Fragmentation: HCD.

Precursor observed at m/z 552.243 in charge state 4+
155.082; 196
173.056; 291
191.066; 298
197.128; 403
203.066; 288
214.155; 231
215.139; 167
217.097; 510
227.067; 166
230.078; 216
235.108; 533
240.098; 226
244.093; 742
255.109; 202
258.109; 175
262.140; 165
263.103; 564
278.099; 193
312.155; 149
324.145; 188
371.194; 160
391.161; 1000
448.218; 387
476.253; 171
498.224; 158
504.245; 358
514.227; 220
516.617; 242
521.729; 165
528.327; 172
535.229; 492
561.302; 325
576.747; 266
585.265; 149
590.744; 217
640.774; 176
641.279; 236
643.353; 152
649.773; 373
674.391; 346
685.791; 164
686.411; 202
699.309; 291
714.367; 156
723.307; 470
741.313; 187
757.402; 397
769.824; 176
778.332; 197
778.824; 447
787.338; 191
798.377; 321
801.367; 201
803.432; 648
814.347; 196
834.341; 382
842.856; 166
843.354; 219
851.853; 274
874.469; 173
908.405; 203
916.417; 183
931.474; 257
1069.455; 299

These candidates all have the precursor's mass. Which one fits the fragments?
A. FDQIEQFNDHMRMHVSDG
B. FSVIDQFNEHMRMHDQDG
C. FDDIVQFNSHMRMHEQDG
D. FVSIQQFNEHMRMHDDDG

Which one? A, FDQIEQFNDHMRMHVSDG. b and y ions matched: 13 for A, 2 for B, 2 for C and 1 for D.

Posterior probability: 99%
Peak labels: 191.066: y2 | 278.099: y3 | 514.227: y5 | 801.367: y7 | 1069.455: y9 | 649.773: y11++ | 723.307: y12++ | 787.338: y13++ | 851.853: y14++ | 263.103: b2 | 391.161: b3 | 504.245: b4 | 908.405: b7 | 173.056: y2-H2O | 640.774: y11-H2O++ | 778.332: y13-H2O++ | 778.824: y13-NH3++ | 842.856: y14-H2O++ | 843.354: y14-NH3++ | 235.108: a2 | 476.253: a4 | 371.194: internal QIE | 641.279: y11-H2O++ isotope
Probably mixed in: GDGAELIWDK (2+), giving 230.078: b3 | 262.140: y2 | 448.218: y3 | 561.302: y4 | 674.391: y5 | 803.432: y6 | 874.469: y7